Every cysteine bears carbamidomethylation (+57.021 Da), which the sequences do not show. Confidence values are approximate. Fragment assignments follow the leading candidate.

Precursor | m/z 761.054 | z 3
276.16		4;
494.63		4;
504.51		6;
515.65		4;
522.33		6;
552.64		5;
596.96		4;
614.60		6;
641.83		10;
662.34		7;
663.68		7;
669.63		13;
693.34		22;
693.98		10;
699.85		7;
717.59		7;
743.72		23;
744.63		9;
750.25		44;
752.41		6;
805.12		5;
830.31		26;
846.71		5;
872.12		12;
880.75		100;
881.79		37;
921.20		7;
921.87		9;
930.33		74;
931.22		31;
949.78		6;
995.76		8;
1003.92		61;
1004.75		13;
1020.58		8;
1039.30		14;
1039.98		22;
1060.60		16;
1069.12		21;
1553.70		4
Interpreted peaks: no assignments
First choice: unassigned

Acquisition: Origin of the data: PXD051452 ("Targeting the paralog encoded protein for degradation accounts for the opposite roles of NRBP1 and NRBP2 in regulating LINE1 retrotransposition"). The sample under study is from Homo sapiens. Sample details: strain: MCF-7; material: cells; extract: immunoprecipitate, in-gel trypsin digest. Enzyme: trypsin. Expect fragment mass errors of up to 0.5 m/z.